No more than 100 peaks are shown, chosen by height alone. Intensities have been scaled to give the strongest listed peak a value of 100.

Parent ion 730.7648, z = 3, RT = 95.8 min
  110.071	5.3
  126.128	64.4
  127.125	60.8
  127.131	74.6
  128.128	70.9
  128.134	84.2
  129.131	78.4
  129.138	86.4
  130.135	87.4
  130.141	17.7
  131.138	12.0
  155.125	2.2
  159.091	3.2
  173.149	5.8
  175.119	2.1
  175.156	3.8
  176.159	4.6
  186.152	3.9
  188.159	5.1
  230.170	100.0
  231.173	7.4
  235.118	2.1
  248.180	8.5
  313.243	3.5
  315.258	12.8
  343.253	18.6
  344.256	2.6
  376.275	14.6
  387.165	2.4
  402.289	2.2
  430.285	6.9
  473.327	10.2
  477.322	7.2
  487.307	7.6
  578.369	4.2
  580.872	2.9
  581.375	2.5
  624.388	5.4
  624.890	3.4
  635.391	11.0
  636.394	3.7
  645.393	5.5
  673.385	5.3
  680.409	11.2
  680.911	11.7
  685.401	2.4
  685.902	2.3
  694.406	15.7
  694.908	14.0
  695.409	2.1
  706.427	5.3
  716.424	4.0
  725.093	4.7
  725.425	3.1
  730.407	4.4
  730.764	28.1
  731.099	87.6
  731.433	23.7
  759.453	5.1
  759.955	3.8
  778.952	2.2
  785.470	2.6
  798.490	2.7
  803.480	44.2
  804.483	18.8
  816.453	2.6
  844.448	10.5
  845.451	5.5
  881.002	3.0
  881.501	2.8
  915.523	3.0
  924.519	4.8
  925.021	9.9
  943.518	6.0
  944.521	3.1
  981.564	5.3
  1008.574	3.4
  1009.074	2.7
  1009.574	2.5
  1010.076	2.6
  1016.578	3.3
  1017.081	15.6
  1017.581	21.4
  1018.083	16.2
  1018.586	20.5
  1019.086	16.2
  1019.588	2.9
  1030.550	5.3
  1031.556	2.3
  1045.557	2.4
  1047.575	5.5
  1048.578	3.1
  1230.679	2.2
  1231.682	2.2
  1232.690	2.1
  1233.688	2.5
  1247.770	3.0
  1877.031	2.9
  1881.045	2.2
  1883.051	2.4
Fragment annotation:
  376.28 y1 +K[+229.1629]
  477.32 y2 +T
  578.37 y3 +T
  635.39 y4 +G
  706.43 y5 +A
  803.48 y6 +P
  580.87 y7^2 +K[+229.1629]
  1247.77 y8 +S
  624.39 y8^2
  759.45 y11^2 +GNV
  881.00 y13^2 +GW
  924.52 y14^2 +S
  343.25 b1 +[+229.1629]-L
  430.29 b2 +S
  487.31 b3 +G
  673.39 b4 +W
  844.45 b6 +GN
  943.52 b7 +V
  1030.55 b8 +S
  694.41 b9^2 +K[+229.1629]
  785.47 y6-H2O
  915.52 y14-H2O^2
  685.40 b9-H2O^2
  315.26 a1
  402.29 a2
  645.39 a4
  816.45 a6
  725.09 prec-NH3^3
  730.76 prec^3
  159.09 immonium W
  230.17 cleaved tag
  126.13 reporter ion
  127.13 reporter ion
  127.13 reporter ion
  128.13 reporter ion
  128.13 reporter ion
  129.13 reporter ion
  129.14 reporter ion
  130.14 reporter ion
  130.14 reporter ion
  131.14 reporter ion
  231.17 cleaved tag 13C
  344.26 b1 13C
  581.38 y7^2 13C
  624.89 y8^2 13C
  636.39 y4 13C
  685.90 b9-H2O^2 13C
  694.91 b9^2 13C
  695.41 b9^2 13C2
  725.43 prec-NH3^3 13C
  759.96 y11^2 13C
  804.48 y6 13C
  845.45 b6 13C
  881.50 y13^2 13C
  925.02 y14^2 13C
  944.52 b7 13C
  1031.56 b8 13C
Ranking:
* [+229.1629]-LSGWGNVSK[+229.1629]PAGTTK[+229.1629]: 0.99
Molecular formula: C90[13C]12H167N22[15N]3O27; Cleavages seen: 13 of 14; Taxon: Mus musculus; Precursor neutral mass: 2189.273 Da

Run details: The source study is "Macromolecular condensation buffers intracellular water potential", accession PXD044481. Species sampled: Mus musculus. Recorded for this sample: material: primary lung fibroblasts; tmt channels: control, hypoosmotic, hyperosmotic, low temperature, high temperature (duplicates) mixed in one run. Enzymatic digestion was performed using trypsin. The instrument was Q Exactive, and the fragmentation method was HCD.